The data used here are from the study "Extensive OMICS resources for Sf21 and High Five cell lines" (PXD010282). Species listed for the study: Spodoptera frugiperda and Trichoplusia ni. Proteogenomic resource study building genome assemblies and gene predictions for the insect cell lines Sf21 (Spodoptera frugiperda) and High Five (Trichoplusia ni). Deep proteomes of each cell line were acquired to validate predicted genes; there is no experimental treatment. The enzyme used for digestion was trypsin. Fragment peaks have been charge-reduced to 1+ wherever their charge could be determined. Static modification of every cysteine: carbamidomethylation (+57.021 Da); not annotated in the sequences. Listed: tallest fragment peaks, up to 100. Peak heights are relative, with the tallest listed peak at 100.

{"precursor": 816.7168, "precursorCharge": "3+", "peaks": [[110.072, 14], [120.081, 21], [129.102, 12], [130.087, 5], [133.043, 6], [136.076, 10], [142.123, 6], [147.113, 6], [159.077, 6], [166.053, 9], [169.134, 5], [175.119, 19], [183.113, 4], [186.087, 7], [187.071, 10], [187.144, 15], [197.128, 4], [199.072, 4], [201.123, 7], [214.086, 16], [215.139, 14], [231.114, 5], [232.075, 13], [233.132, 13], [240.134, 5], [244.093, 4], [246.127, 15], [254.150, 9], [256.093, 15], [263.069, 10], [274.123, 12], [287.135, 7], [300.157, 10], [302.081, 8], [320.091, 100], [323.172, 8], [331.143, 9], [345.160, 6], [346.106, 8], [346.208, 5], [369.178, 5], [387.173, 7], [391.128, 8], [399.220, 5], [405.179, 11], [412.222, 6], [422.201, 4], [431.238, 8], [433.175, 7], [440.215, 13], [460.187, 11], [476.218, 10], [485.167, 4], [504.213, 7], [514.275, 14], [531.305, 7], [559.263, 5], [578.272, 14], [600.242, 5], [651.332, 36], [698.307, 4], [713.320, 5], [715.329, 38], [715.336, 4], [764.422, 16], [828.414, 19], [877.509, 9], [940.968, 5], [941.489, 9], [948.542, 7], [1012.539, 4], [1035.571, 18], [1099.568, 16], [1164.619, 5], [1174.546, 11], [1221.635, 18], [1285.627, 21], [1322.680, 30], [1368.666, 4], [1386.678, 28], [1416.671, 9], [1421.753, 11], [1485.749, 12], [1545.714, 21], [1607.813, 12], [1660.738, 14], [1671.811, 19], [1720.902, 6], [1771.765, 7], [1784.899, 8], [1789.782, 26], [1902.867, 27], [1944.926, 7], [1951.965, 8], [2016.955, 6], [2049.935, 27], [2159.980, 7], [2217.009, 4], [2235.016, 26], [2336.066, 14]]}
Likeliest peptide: GDM(+15.99)IACLGEVTGESALIHM(+15.99)QQR (prob. 0.99)
PTMs: oxidation on M3 and oxidation on M19; Formula: C99H166N30O36S3; Share of listed intensity explained: 53%; Bonds covered: 15 of 21; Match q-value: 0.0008; Precursor neutral mass: 2447.129 Da; Order taken from the database: G1-M3, G8-E9, G12-E13, A15-L16
Fragment ions:
ion	m/z
b3	320.091
y5	715.329
y5-CH4SO	651.332
y12-CH4SO	1322.680
y12	1386.678
y11	1285.627
y1	175.119
y15	1671.811
y6	828.414
y9-CH4SO	1035.571
y11-CH4SO	1221.635
y9	1099.568
b3-CH4SO	256.093
y4	578.272
y4-CH4SO	514.275
H immonium	110.072
b5-CH4SO	440.215
y13	1485.749
y15-CH4SO	1607.813
a4	405.179
int. CLGE	460.187
y13-CH4SO	1421.753
a5	476.218
int. LGE	300.157
int. CLG	331.143
b3-H2O	302.081
y3	431.238
y16	1784.899
y18-CH4SO	1951.965
y17	1944.926
b5	504.213
y8-CH4SO	948.542
b4	433.175
int. IAC	345.160
C(cam) immonium	133.043
y16-CH4SO	1720.902
b4-CH4SO	369.178
b6-CH4SO	600.242
y10-CH4SO	1164.619
int. LGEV	399.220
y12-H2O	1368.666
y5-NH3	698.307
y8	1012.539